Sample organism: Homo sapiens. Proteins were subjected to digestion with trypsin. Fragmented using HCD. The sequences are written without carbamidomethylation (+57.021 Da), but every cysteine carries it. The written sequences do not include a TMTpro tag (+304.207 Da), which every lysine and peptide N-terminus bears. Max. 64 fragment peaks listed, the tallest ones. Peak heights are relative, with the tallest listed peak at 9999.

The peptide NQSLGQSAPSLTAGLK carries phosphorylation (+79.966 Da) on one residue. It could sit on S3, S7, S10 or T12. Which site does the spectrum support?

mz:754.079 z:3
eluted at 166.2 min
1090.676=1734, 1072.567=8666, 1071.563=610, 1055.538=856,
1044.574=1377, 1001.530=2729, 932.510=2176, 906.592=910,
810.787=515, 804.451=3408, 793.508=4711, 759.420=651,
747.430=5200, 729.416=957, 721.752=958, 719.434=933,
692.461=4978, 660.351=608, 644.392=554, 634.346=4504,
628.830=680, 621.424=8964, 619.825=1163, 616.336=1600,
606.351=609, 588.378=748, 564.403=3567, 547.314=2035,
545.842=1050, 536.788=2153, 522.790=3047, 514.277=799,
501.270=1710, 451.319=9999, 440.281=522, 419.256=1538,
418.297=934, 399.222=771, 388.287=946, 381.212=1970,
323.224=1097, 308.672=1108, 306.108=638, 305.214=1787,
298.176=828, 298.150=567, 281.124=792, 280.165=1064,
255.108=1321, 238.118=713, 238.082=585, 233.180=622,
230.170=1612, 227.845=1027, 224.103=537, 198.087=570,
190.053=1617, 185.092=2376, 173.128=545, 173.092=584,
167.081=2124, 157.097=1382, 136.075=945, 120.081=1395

Agreement with y8^2 at 545.842 and y8 at 1090.676 is found for S7 but not for S10. The ions b3 at 634.346, b4 at 747.430 and b5 at 804.451 fit S7 and not S3. y8^2 at 545.842, y5 at 793.508 and y8 at 1090.676 will fit S7 but will not fit T12. Result: site S7, NQSLGQS[Phospho]APSLTAGLK.

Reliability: almost certain
Annotation: y1 at 451.319 | y2 at 564.403 | y3 at 621.424 | y4 at 692.461 | y5 at 793.508 | y6 at 906.592 | y8 at 1090.676 | y8^2 at 545.842 | b1 at 419.256 | b2 at 547.314 | b3 at 634.346 | b4 at 747.430 | b5 at 804.451 | b6 at 932.510 | b3-18 at 616.336 | b4-18 at 729.416 | b7-98 at 1001.530 | b8-98 at 1072.567 | a3 at 606.351 | a4 at 719.434 | internal PS-28 at 157.097 | internal PS-18 at 167.081 | internal TA at 173.092 | internal PS at 185.092 | internal PSL-18 at 280.165 | internal PSL at 298.176 | internal PSLT at 399.222 | tag ion at 305.214